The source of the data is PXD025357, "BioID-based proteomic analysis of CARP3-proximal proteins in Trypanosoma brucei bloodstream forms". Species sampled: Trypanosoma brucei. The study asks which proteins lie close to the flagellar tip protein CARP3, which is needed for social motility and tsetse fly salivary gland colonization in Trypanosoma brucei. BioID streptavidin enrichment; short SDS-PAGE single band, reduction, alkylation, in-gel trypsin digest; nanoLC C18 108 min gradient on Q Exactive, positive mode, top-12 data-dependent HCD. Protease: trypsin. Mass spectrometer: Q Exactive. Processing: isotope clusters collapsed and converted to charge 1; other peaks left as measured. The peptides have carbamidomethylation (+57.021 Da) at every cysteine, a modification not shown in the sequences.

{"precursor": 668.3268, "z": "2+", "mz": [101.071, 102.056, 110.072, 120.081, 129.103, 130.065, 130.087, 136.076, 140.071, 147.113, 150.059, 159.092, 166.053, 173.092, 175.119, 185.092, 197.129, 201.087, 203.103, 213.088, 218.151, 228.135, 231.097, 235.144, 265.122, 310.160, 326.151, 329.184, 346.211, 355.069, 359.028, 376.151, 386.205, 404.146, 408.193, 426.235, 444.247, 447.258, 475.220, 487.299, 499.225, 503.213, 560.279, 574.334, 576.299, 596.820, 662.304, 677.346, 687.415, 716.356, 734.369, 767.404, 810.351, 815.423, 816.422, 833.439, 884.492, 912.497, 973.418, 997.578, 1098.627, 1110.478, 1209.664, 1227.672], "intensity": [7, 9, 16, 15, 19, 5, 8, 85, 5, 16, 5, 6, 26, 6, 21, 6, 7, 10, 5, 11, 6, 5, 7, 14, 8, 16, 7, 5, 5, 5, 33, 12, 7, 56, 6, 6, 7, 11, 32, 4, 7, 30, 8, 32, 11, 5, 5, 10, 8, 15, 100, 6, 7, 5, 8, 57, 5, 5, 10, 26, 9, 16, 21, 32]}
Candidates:
1) (-17.03)-QEYVVGTETQAK	almost certain
Formula: C58H90N14O22
Calculated mass: 1334.6354 Da
Mass error: +2.7 ppm
Share of listed intensity explained: 54%
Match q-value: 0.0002
Protein: Ubiquitin-activating enzyme E1, putative (Tb08.26A17.680, Q57XC5)
Position in protein: 14-25
Organism: Trypanosoma brucei
Order not shown by the fragments: Q1-Y3
Peak identities: 101.071 = imm(Q); 102.056 = imm(E); 129.103 = y_1-H2O; 130.087 = y_1-NH3; 136.076 = imm(Y); 147.113 = y_1; 203.103 = int. TE-CO; 213.088 = a_2; 218.151 = y_2; 231.097 = int. TE; 329.184 = y_3-NH3; 346.211 = y_3; 376.151 = a_3; 404.146 = b_3; 447.258 = y_4; 475.220 = a_4; 503.213 = b_4; 576.299 = y_5; 677.346 = y_6; 716.356 = y_7-H2O; 734.369 = y_7; 815.423 = y_8-H2O; 833.439 = y_8; 973.418 = b_9-NH3